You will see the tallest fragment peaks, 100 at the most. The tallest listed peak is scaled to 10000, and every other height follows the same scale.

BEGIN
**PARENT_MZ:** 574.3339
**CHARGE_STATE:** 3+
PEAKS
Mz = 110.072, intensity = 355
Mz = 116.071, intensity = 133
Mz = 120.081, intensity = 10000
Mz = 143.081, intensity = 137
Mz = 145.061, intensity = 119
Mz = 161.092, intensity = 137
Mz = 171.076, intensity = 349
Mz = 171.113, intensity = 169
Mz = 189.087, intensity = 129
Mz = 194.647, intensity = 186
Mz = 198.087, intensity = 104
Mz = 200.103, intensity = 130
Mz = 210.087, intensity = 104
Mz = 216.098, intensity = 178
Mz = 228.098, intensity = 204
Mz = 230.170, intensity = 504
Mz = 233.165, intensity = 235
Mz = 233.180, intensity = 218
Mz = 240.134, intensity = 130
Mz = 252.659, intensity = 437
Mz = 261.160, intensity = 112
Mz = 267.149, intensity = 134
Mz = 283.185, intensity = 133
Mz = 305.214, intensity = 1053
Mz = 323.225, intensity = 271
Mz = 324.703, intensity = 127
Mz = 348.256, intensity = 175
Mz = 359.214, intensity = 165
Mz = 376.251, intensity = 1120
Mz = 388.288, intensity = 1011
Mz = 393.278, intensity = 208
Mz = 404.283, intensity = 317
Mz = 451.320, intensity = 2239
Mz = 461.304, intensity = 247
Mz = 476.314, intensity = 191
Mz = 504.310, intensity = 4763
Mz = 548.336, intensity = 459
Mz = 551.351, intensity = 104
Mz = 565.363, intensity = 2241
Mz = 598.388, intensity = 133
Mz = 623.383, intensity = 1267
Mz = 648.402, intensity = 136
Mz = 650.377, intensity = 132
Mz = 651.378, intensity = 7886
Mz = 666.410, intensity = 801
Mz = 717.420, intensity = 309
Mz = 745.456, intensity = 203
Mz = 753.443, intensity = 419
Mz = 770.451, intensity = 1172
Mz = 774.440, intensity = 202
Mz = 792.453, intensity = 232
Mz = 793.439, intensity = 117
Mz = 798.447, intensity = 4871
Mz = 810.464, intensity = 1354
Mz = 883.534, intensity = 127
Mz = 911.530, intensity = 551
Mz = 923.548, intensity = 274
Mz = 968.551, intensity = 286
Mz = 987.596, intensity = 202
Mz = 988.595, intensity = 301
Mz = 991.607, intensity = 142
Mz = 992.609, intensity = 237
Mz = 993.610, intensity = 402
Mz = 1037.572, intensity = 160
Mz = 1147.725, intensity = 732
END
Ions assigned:
451.320: y_1 +K[TMTpro]
565.363: y_2 +N
283.185: y_2++
666.410: y_3 +T
753.443: y_4 +S
810.464: y_5 +G
923.548: y_6 +L
376.251: b_1 +[TMTpro]-A
504.310: b_2 +Q
651.378: b_3 +F
798.447: b_4 +F
911.530: b_5 +L
968.551: b_6 +G
548.336: y_2-NH3
648.402: y_3-H2O
324.703: y_3-H2O++
792.453: y_5-H2O
793.439: y_5-NH3
1037.572: b_7-H2O
348.256: a_1
476.314: a_2
623.383: a_3
770.451: a_4
883.534: a_5
145.061: int. GS
161.092: int. ST-CO
171.076: int. ST-H2O
171.113: int. LG
189.087: int. ST
198.087: int. TN-H2O
216.098: int. TN
233.165: int. FL-CO
261.160: int. FL
120.081: Imm-F
305.214: intact tag
What it could be:
  [TMTpro]-AQFFLGSTNK[TMTpro]: confident
Mods: a TMTpro tag on the N-terminus and a TMTpro tag on K10 | Molecular formula: C67[13C]14H127N15[15N]4O21 | Monoisotopic mass: 1719.9805 Da | Mass error: -0.4 ppm | Bond coverage: 9 of 9 | Neutral mass: 1719.980 Da

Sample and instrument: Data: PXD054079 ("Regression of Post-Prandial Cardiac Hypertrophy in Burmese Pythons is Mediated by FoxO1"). Sample organism: Python bivittatus. Recorded for this sample: material: heart ventricle tissue; mixed: pooled feeding timepoints (TMT multiplex). Protease used: trypsin. Measurements were performed with Q Exactive HF-X as the instrument. Where isotope peaks gave a fragment's charge, it was converted to its singly charged m/z.